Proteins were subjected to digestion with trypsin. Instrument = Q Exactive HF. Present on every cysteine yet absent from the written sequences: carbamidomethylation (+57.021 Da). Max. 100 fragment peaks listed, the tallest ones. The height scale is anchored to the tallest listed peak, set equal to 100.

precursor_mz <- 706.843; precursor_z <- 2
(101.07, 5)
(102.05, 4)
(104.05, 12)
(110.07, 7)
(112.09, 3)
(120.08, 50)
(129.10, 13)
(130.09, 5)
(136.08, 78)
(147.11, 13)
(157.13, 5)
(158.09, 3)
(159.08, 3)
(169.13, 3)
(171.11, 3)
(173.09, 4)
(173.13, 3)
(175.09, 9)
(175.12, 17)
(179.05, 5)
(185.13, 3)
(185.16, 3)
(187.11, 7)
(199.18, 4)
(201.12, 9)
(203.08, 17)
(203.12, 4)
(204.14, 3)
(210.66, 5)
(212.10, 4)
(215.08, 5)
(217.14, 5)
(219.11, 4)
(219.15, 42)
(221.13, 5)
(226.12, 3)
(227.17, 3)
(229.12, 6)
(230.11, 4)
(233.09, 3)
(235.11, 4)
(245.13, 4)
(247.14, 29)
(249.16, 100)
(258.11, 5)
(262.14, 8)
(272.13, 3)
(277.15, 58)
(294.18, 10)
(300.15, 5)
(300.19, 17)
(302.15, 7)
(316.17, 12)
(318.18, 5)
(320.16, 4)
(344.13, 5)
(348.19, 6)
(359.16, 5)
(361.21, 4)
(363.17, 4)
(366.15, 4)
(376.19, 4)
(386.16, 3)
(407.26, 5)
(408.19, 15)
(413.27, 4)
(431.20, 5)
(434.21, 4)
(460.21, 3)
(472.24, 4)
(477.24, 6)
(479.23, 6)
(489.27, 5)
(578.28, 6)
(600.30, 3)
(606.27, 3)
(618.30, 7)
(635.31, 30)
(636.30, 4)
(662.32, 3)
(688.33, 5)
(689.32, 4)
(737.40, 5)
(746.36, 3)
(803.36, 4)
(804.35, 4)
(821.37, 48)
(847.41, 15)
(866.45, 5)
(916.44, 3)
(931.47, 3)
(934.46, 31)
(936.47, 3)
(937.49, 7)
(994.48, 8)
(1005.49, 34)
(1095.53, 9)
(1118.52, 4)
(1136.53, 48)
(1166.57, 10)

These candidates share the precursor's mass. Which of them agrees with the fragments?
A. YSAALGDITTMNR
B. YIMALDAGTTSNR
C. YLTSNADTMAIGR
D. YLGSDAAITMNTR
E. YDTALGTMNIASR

Answer B: YIMALDAGTTSNR. Matched b and y ions by option: 1 for A, 12 for B, 3 for C, 3 for D and 1 for E.

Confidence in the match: confident, 99%
Peaks accounted for: a2 = 249.16, imm. Y = 136.08, b2 = 277.15, y11 = 1136.53, y8 = 821.37, y10 = 1005.49, y9 = 934.46, y6 = 635.31, y1 = 175.12, internal-MA = 203.08, b3 = 408.19, imm. M = 104.05, internal-IMA = 316.17, internal-MA-CO = 175.09, internal-LD-CO = 201.12, y4 = 477.24, b4 = 479.23, internal-LD = 229.12, y5 = 578.28, internal-IM-CO = 217.14, internal-AL-CO = 157.13, internal-ALD = 300.15, internal-MALD = 431.20, y7-H2O = 688.33, y3 = 376.19, internal-AGT = 230.11, internal-AGT-H2O = 212.10, y8-NH3 = 804.35, y8-H2O = 803.36, y7-NH3 = 689.32, y11-H2O = 1118.52, internal-IM = 245.13, y9-H2O = 916.44, internal-AL = 185.13, y2-NH3 = 272.13, imm. R-NH3 = 112.09, y1-NH3 = 158.09, y4-NH3 = 460.21, internal-GT = 159.08